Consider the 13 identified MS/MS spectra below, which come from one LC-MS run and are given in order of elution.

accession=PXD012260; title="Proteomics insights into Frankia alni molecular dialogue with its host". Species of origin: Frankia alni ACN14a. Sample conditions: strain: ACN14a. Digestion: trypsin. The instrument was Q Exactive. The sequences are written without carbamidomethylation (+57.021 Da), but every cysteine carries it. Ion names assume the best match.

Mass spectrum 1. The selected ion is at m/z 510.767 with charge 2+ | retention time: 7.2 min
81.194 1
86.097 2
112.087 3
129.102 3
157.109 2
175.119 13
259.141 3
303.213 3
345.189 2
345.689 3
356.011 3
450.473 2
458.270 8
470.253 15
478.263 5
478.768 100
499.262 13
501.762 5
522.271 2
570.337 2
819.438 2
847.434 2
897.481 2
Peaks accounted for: 175.12 y1 | 522.27 y4 | 499.26 b4 | 157.11 y1-H2O | 259.14 y2-NH3 | 458.27 y4-CH4SO | 478.77 p-CH4SO 2+ | 501.76 p-H2O 2+ | 112.09 imm. R-NH3
Rank 1: RVQDVM(+15.99)TR (probable)
Modified residues: oxidation on M6
Calculated mass: 1019.5182 Da
Share of listed intensity explained: 78%
Source protein: Inosine-5'-monophosphate dehydrogenase (guaB, Q0RRL5)

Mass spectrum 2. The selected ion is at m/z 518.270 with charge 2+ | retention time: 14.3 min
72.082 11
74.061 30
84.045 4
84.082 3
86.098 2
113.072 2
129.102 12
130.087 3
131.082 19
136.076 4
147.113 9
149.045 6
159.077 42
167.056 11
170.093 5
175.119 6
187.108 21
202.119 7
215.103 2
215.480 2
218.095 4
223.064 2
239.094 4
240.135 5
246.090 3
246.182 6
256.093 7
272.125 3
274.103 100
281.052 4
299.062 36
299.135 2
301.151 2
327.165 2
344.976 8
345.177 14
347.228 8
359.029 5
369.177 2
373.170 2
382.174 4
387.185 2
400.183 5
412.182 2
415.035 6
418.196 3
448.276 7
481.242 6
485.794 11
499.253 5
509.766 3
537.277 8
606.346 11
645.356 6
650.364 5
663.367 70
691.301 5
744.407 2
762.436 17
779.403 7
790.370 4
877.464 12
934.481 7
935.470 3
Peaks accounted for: 147.11 y1 | 246.18 y2 | 347.23 y3 | 448.28 y4 | 606.35 y6 | 663.37 y7 | 762.44 y8 | 877.46 y9 | 934.48 y10 | 159.08 b2 | 274.10 b3 | 373.17 b4 | 129.10 y1-H2O | 130.09 y1-NH3 | 645.36 y7-H2O | 256.09 b3-H2O | 412.18 b5-H2O | 74.06 a1 | 131.08 a2 | 345.18 a4 | 187.11 internal-DV-CO | 215.10 internal-DV | 272.13 internal-GDV | 72.08 imm. V | 84.08 imm. K-NH3
Rank 1: TGDVGSATTVK (confident)
Modified residues: none
Calculated mass: 1034.5244 Da
Share of listed intensity explained: 67%
Source protein: Reductase (FRAAL2471, Q0RMX6)
Probable co-eluting peptide: EKEIGAAYR, 2+, precursor 518.77. Ions: 175.12 y1 | 387.19 b3 | 537.28 y5 | 650.36 y6 | 779.40 y7

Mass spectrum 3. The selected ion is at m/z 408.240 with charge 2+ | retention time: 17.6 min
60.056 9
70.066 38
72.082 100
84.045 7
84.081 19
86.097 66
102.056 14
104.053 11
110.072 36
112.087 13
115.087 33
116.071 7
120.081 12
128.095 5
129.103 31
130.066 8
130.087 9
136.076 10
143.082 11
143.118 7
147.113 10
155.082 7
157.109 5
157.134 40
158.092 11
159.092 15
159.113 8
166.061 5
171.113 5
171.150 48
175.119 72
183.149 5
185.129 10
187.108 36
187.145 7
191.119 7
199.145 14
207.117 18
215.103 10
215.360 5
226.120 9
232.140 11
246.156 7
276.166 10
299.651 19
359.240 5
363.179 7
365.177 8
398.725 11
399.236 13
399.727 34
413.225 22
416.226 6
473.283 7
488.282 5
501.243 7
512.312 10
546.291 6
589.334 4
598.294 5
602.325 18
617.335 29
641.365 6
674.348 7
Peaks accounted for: 175.12 y1 | 473.28 y5 | 617.34 y7 | 199.15 b2 | 641.37 b8 | 157.11 y1-H2O | 158.09 y1-NH3 | 171.15 a2 | 399.24 p-H2O 2+ | 399.73 p-NH3 2+ | 72.08 imm. V | 86.10 imm. L/I | 112.09 imm. R-NH3
Rank 1: VVGSGAGLR (probable)
Modified residues: none
Calculated mass: 814.4661 Da
Share of listed intensity explained: 40%
Source protein: Glutamine synthetase (FRAAL6426, Q0RBY1)

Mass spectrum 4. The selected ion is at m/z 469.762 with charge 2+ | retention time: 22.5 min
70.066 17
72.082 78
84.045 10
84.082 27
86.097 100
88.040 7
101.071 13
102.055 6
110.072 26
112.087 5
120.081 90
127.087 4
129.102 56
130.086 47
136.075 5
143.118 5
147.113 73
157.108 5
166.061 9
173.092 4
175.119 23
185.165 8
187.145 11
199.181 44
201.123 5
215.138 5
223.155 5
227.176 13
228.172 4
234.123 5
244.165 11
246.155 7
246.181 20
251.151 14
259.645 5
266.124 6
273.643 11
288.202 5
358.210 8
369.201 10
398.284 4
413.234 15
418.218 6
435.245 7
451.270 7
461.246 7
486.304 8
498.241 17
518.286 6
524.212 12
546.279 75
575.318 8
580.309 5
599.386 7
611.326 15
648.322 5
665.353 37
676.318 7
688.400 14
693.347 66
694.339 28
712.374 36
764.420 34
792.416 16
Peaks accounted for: 147.11 y1 | 246.18 y2 | 418.22 b4 | 546.28 b5 | 273.64 b5 2+ | 693.35 b6 | 792.42 b7 | 129.10 y1-H2O | 130.09 y1-NH3 | 228.17 y2-H2O | 676.32 b6-NH3 | 518.29 a5 | 665.35 a6 | 764.42 a7 | 461.25 p-NH3 2+ | 72.08 imm. V | 84.05 imm. Q-NH3 | 84.08 imm. K-NH3 | 101.07 imm. Q | 112.09 imm. R-NH3 | 120.08 imm. F
Rank 1: RFGGQFVK (confident)
Modified residues: none
Calculated mass: 937.5134 Da
Share of listed intensity explained: 55%
Source protein: Large ribosomal subunit protein bL27 (rpmA, Q0RPF7)
Probable co-eluting peptide: HQEELGLIKNPK, 3+, precursor 469.26. Ions: 244.17 y2 | 266.12 b2 | 358.21 y3 | 486.30 y4 | 524.21 b4 | 599.39 y5

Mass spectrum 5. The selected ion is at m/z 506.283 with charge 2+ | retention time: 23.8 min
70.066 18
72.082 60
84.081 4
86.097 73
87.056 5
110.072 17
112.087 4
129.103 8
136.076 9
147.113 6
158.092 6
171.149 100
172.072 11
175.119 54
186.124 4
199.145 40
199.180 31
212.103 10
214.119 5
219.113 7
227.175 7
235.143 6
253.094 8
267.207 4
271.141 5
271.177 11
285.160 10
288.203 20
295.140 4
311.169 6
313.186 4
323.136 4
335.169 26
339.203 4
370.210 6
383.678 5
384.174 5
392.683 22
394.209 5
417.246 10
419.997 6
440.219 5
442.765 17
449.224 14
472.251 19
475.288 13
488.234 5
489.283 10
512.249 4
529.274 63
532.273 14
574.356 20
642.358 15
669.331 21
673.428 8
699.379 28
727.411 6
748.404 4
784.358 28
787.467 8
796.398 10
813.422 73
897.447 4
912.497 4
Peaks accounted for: 175.12 y1 | 472.25 y4 | 529.27 y5 | 642.36 y6 | 699.38 y7 | 813.42 y8 | 912.50 y9 | 199.15 b2 | 313.19 b3 | 370.21 b4 | 158.09 y1-NH3 | 512.25 y5-NH3 | 796.40 y8-NH3 | 171.15 a2 | 172.07 internal-NG | 186.12 internal-VN-CO | 214.12 internal-VN | 271.14 internal-VNG | 339.20 internal-LGPA | 70.07 imm. P | 72.08 imm. V | 86.10 imm. L/I | 87.06 imm. N | 112.09 imm. R-NH3
Rank 1: VVNGLGPAER (confident)
Modified residues: none
Calculated mass: 1010.5509 Da
Share of listed intensity explained: 59%
Source protein: Sugar transport protein (ABC superfamily, atp_bind) (N-terminal) putative phenotypic repressor of mal operon (C-terminal) (FRAAL3762, Q0RJA7)
Probable co-eluting peptide: AGPNVVTQVK, 2+, precursor 506.79. Ions: 147.11 y1 | 475.29 y4 | 574.36 y5 | 673.43 y6 | 787.47 y7

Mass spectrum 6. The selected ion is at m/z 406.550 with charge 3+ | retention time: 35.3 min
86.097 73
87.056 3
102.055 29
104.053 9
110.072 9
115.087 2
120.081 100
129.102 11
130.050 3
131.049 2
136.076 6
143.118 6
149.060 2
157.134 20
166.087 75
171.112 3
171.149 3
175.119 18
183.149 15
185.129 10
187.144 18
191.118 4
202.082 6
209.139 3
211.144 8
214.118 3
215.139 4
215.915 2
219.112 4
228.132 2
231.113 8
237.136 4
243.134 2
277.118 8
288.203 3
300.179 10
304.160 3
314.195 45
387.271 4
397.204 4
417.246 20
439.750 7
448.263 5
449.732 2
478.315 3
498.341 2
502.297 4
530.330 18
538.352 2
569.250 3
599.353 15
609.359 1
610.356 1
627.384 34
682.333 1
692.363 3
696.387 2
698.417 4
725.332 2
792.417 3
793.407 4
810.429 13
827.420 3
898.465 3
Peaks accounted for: 166.09 y1 | 478.32 b4 | 609.36 b5 | 696.39 b6 | 810.43 b7 | 277.12 y2-H2O | 792.42 b7-H2O | 793.41 b7-NH3 | 397.20 b7-NH3 2+ | 202.08 internal-SN | 209.14 internal-HV-CO | 215.14 internal-IE-CO | 237.14 internal-HV | 243.13 internal-IE | 86.10 imm. L/I | 87.06 imm. N | 102.06 imm. E | 104.05 imm. M | 110.07 imm. H | 120.08 imm. F
Rank 1: IKHVMSNIEF (confident)
Modified residues: none
Calculated mass: 1216.6274 Da
Share of listed intensity explained: 51%
Source protein: Aldehyde dehydrogenase (FRAAL6022, Q0RD28)
Probable co-eluting peptide: IAPLLER, 2+, precursor 406.26. Ions: 175.12 y1 | 185.13 b2 | 304.16 y2 | 417.25 y3 | 530.33 y4 | 627.38 y5 | 698.42 y6

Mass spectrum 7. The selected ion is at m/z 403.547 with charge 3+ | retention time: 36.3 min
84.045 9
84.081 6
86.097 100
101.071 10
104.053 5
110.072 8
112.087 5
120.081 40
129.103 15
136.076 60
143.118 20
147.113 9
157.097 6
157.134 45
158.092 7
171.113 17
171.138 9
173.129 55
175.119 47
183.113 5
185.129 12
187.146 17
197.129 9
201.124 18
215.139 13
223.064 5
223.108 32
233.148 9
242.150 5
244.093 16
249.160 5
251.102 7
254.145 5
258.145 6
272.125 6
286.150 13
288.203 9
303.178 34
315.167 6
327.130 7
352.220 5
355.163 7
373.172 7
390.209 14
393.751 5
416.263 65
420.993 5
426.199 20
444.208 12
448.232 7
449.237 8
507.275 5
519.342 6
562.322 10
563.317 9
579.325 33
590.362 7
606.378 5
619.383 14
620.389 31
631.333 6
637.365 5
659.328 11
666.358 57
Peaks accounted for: 175.12 y1 | 303.18 y2 | 416.26 y3 | 579.33 y4 | 666.36 y5 | 201.12 b2 | 258.15 b3 | 373.17 b4 | 444.21 b5 | 158.09 y1-NH3 | 286.15 y2-NH3 | 183.11 b2-H2O | 355.16 b4-H2O | 426.20 b5-H2O | 173.13 a2 | 129.10 internal-VG-CO | 143.12 internal-AV-CO | 157.10 internal-VG | 171.11 internal-AV | 223.11 internal-SY-CO | 242.15 internal-IQ | 244.09 internal-GDA | 251.10 internal-SY | 272.13 internal-VGD | 84.05 imm. Q-NH3 | 86.10 imm. L/I | 101.07 imm. Q | 112.09 imm. R-NH3 | 136.08 imm. Y
Rank 1: TVGDAVSYIQR (confident)
Modified residues: none
Calculated mass: 1207.6197 Da
Share of listed intensity explained: 65%
Source protein: Acyl carrier protein (acpP, Q0RE12)

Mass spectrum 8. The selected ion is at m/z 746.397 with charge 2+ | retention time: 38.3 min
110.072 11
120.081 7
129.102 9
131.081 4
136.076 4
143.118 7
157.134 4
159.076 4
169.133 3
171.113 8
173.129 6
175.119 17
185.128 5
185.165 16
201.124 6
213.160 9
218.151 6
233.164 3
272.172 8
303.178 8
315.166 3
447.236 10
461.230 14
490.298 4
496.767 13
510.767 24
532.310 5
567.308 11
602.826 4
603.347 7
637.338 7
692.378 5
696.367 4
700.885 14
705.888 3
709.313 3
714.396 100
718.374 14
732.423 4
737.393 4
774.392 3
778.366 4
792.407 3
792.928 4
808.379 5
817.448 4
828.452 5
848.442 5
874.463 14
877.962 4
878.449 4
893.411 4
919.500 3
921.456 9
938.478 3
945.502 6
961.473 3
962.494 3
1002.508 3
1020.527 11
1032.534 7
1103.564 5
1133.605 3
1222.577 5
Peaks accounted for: 175.12 y1 | 490.30 y4 | 732.42 y6 | 962.49 y8 | 1002.51 b8 | 696.37 b6-CH4SO | 714.40 p-CH4SO 2+ | 737.39 p-H2O 2+
Rank 1: M(+15.99)ILRDDIETTLR (probable)
Modified residues: oxidation on M1
Calculated mass: 1490.7763 Da
Share of listed intensity explained: 27%
Source protein: DUF1704 domain-containing protein (FRAAL5442, Q0REN3)

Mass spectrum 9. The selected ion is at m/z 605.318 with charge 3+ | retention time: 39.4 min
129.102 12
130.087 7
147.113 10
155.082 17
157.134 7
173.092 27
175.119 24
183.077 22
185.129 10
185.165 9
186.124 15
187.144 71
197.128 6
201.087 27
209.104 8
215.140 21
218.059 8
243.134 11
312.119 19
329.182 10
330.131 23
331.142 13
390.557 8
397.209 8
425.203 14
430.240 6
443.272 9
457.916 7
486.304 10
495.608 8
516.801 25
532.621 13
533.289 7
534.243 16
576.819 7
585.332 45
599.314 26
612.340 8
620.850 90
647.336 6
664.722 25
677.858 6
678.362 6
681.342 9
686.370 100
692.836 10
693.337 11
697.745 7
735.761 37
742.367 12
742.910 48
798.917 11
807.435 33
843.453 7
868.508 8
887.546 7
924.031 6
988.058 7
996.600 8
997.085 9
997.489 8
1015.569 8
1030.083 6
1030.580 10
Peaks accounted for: 175.12 y1 | 486.30 y4 | 443.27 y8 2+ | 516.80 y9 2+ | 585.33 y10 2+ | 620.85 y11 2+ | 686.37 y12 2+ | 742.91 y13 2+ | 495.61 y13 3+ | 807.44 y14 2+ | 201.09 b2 | 330.13 b3 | 186.12 y3-H2O 2+ | 868.51 y8-NH3 | 1015.57 y9-NH3 | 576.82 y10-NH3 2+ | 612.34 y11-NH3 2+ | 677.86 y12-NH3 2+ | 798.92 y14-NH3 2+ | 183.08 b2-H2O | 312.12 b3-H2O | 425.20 b4-H2O | 173.09 a2 | 599.31 p-H2O 3+ | 187.14 internal-TL-CO | 197.13 internal-TL-H2O | 209.10 internal-AH | 215.14 internal-TL | 243.13 internal-EL | 678.36 y12-NH3 2+ isotope
Rank 1: EAELMAHFGVSRPTLR (confident)
Modified residues: none
Calculated mass: 1812.9305 Da
Share of listed intensity explained: 67%
Source protein: Transcriptional regulator (GntR-family) (FRAAL4852, Q0RG96)

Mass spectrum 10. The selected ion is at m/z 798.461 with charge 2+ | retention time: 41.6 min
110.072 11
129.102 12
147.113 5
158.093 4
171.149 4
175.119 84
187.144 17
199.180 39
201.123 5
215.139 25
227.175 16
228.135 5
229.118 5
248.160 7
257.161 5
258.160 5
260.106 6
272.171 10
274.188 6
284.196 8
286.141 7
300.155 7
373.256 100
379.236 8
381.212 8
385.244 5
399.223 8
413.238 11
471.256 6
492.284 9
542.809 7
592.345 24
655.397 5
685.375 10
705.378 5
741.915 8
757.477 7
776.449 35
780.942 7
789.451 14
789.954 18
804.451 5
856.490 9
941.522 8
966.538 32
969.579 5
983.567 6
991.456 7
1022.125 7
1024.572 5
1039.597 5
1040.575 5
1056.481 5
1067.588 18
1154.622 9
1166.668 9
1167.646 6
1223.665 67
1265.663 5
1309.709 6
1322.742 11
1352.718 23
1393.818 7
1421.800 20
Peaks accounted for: 175.12 y1 | 274.19 y2 | 373.26 y3 | 757.48 y6 | 983.57 y8 | 492.28 y8 2+ | 542.81 y9 2+ | 592.35 y10 2+ | 685.38 y12 2+ | 741.92 y13 2+ | 227.18 b2 | 284.20 b3 | 413.24 b4 | 1223.67 b11 | 1322.74 b12 | 1421.80 b13 | 158.09 y1-NH3 | 257.16 y2-NH3 | 471.26 y4-NH3 | 966.54 y8-NH3 | 1067.59 y9-NH3 | 1352.72 y12-NH3 | 199.18 a2 | 385.24 a4 | 789.45 p-H2O 2+ | 789.95 p-NH3 2+ | 201.12 internal-VT | 229.12 internal-EV | 286.14 internal-GEV | 300.16 internal-IGE | 399.22 internal-IGEV
Rank 1: IIGEVTPERLDVVR (confident)
Modified residues: none
Calculated mass: 1594.9043 Da
Share of listed intensity explained: 68%
Source protein: GMP synthase [glutamine-hydrolyzing] (guaA, Q0RRK6)

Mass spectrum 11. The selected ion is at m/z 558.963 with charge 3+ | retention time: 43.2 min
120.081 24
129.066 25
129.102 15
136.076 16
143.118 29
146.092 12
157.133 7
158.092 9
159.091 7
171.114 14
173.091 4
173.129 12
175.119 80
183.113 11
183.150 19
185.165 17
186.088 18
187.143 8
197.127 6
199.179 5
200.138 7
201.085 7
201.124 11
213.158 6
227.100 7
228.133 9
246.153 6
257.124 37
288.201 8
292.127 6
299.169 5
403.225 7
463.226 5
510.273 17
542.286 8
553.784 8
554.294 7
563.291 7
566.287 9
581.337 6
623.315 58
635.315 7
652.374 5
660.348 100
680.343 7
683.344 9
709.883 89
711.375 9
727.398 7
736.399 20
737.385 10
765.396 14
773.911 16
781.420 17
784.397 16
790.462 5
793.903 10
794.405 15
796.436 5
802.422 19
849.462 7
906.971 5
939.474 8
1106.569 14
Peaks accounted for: 175.12 y1 | 623.32 y5 | 736.40 y6 | 1106.57 y9 | 553.78 y9 2+ | 660.35 y11 2+ | 709.88 y12 2+ | 773.91 y13 2+ | 802.42 y14 2+ | 129.07 b2 | 257.12 b3 | 158.09 y1-NH3 | 765.40 y13-NH3 2+ | 793.90 y14-NH3 2+ | 143.12 internal-LG-CO | 171.11 internal-LG | 186.09 internal-GQ | 200.14 internal-QV-CO | 228.13 internal-QV | 136.08 imm. Y | 794.41 y14-NH3 2+ isotope
Rank 1: AGQVGRPCLLGYIDR (confident)
Modified residues: only the fixed ones
Calculated mass: 1673.8672 Da
Share of listed intensity explained: 61%
Source protein: UvrABC system protein C (uvrC, Q0RH00)

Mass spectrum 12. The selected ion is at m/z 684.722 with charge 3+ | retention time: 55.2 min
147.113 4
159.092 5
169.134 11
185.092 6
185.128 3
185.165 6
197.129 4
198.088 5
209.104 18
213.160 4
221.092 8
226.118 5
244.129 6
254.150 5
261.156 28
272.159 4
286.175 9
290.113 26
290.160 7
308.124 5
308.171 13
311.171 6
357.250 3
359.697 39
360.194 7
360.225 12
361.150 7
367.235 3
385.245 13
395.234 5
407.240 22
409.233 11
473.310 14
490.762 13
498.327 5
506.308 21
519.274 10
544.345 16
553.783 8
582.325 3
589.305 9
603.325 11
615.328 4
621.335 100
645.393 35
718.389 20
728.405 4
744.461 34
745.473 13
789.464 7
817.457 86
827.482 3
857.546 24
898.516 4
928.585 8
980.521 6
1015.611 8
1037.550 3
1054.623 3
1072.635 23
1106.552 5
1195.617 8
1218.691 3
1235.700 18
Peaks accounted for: 147.11 y1 | 261.16 y2 | 360.23 y3 | 473.31 y4 | 544.35 y5 | 645.39 y6 | 744.46 y7 | 857.55 y8 | 928.59 y9 | 1015.61 y10 | 1072.64 y11 | 1235.70 y12 | 209.10 b2 | 308.17 b3 | 407.24 b4 | 506.31 b5 | 621.34 b6 | 311.17 b6 2+ | 718.39 b7 | 359.70 b7 2+ | 817.46 b8 | 409.23 b8 2+ | 980.52 b9 | 490.76 b9 2+ | 1037.55 b10 | 519.27 b10 2+ | 1195.62 b12 | 244.13 y2-NH3 | 1054.62 y11-H2O | 290.16 b3-H2O | 603.33 b6-H2O | 553.78 b11-H2O 2+ | 589.31 b12-H2O 2+ | 789.46 a8 | 169.13 internal-PV-CO | 185.13 internal-AL | 185.17 internal-LV-CO | 197.13 internal-PV | 213.16 internal-LV | 221.09 internal-YG | 254.15 internal-SAL-H2O | 272.16 internal-SAL | 286.18 internal-TAL | 290.11 internal-YGS-H2O | 308.12 internal-YGS | 360.19 internal-PVY | 385.25 internal-ALVT
Rank 1: HAVVVDPVYGSALVTALVNK (confident)
Modified residues: none
Calculated mass: 2051.1415 Da
Share of listed intensity explained: 90%
Source protein: Small ribosomal subunit protein uS7 (rpsG, Q0RRS5)

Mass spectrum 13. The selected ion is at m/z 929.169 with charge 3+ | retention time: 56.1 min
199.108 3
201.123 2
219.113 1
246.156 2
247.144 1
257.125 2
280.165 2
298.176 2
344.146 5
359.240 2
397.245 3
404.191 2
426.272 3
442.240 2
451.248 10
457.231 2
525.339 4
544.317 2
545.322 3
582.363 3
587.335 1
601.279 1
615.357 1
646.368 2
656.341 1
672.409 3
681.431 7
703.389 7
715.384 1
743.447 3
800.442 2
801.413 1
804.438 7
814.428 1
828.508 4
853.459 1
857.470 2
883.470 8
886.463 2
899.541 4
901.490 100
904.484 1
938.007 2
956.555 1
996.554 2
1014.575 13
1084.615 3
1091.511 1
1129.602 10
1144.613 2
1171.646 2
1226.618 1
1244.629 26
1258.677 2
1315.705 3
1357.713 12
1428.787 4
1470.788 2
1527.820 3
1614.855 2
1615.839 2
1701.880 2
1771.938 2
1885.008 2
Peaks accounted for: 246.16 y2 | 359.24 y3 | 545.32 y4 | 646.37 y5 | 703.39 y6 | 804.44 y7 | 901.49 y8 | 451.25 y8 2+ | 1014.58 y9 | 1129.60 y10 | 1244.63 y11 | 1357.71 y12 | 1470.79 y13 | 1527.82 y14 | 1614.86 y15 | 1701.88 y16 | 582.36 b6 | 681.43 b7 | 899.54 b9 | 956.56 b10 | 1084.62 b11 | 1171.65 b12 | 1258.68 b13 | 1315.71 b14 | 1428.79 b15 | 1771.94 b18 | 886.46 b18 2+ | 1885.01 b19 | 442.24 y8-H2O 2+ | 1226.62 y11-H2O | 199.11 internal-PT | 201.12 internal-TV | 219.11 internal-FA | 247.14 internal-VF | 257.13 internal-AGQ | 280.17 internal-PTV-H2O | 298.18 internal-PTV | 344.15 internal-IDD | 397.25 internal-PTVV | 404.19 internal-FAGQ | 426.27 internal-VKPT | 457.23 internal-LIDD | 544.32 internal-PTVVF | 656.34 internal-PTGTWL
Rank 1: GVKPTVVFAGQSSGLIDDIPTGTWLAR (confident)
Modified residues: none
Calculated mass: 2784.4810 Da
Share of listed intensity explained: 85%
Source protein: Glycosyl transferase (FRAAL1901, Q0RPI0)